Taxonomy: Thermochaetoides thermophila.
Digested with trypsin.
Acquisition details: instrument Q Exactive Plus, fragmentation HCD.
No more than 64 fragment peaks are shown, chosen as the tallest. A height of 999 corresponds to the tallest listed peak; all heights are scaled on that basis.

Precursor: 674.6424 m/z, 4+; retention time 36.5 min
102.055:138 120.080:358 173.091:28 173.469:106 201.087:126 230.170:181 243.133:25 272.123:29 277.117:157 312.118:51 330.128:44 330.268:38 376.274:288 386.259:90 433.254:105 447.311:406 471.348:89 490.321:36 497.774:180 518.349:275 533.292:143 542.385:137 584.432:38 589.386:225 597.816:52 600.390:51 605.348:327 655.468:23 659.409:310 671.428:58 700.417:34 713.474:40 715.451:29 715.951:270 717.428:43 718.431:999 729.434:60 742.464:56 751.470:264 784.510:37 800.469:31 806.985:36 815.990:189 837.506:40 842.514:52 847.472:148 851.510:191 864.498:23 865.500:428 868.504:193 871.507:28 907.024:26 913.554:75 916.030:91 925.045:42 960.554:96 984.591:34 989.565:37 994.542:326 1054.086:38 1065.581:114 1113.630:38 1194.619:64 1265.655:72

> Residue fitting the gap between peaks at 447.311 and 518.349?
Difference 71.038, in line with alanine (A) (residue mass 71.037).

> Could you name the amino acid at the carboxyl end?
K = lysine.

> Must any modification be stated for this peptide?
Yes, this peptide has a TMT 6/10/11-plex tag on the N-terminus, a TMT 6/10/11-plex tag on K11 and a TMT 6/10/11-plex tag on K18.

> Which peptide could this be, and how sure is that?
(tmt)-FIDIFEAEAIK(tmt)IEEAAAK(tmt) (99%)

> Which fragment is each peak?
376.274	y1 +K(tmt)
447.311	y2 +A
518.349	y3 +A
589.386	y4 +A
847.472	y6 +EE
960.554	y7 +I
659.409	y8(2+) +K(tmt)
715.951	y9(2+) +I
751.470	y10(2+) +A
815.990	y11(2+) +E
851.510	y12(2+) +A
916.030	y13(2+) +E
490.321	b2 +(tmt)-FI
605.348	b3 +D
718.431	b4 +I
865.500	b5 +F
994.542	b6 +E
1065.581	b7 +A
1194.619	b8 +E
1265.655	b9 +A
868.504	b11(2+) +IK(tmt)
925.045	b12(2+) +I
989.565	b13(2+) +E
1054.086	b14(2+) +E
742.464	y10-H2O(2+)
806.985	y11-H2O(2+)
907.024	y13-H2O(2+)
700.417	b4-H2O
837.506	a5
173.091	internal-EA-CO
201.087	internal-EA
243.133	internal-IE
272.123	internal-AEA
277.117	internal-FE
312.118	internal-EAE-H2O
330.128	internal-EAE
471.348	internal-IK(tmt)
542.385	internal-AIK(tmt)
584.432	internal-IK(tmt)I
600.390	internal-K(tmt)IE
655.468	internal-AIK(tmt)I
671.428	internal-EAIK(tmt)
713.474	internal-IK(tmt)IE
729.434	internal-K(tmt)IEE
102.055	imm E
120.080	imm F
230.170	cleaved tag